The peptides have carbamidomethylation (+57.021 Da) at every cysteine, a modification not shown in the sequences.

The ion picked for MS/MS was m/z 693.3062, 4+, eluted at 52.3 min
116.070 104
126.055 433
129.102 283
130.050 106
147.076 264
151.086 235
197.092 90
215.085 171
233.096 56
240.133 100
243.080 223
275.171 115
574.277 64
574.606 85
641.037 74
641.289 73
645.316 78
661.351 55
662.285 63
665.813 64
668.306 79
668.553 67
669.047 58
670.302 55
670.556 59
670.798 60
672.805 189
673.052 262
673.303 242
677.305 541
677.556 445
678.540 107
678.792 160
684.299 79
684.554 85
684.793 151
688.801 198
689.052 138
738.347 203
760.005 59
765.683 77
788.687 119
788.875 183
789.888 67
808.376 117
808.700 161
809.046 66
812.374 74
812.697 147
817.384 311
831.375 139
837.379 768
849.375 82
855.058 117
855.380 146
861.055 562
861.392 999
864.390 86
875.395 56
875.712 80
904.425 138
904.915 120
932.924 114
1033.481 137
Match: (ac)-M(ox)ASEREGSGSSGTGEQKEDQKEEKQ
Confidence in the match: 99%
Molecular formula: C107H176N34O50S
Calculated mass: 2769.1995 Da
Error: -1.4 ppm
Observed mass: 2769.196 Da
Annotation:
130.050,y(1)-NH3
147.076,y(1)
197.092,b(2)-CH4SO
233.096,a(2)
243.080,b(2)-H2O
275.171,y(2)
574.277,y(15)^3
574.606,y(15)^3 iso1
645.316,y(10)^2
661.351,y(5)
670.302,y(19)^3
677.305,prec-CH4SO^4
677.556,prec-CH4SO^4 iso1
688.801,prec-H2O^4
689.052,prec-NH3^4
738.347,y(12)^2
788.875,y(13)^2
808.376,y(22)^3
817.384,y(14)^2
837.379,y(23)^3
861.055,y(24)^3
861.392,y(24)^3 iso1
875.395,b(24)^3
904.425,y(7)
932.924,y(17)^2
1033.481,y(8)

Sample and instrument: Sample origin: Homo sapiens. For these spectra the fragmentation method was HCD.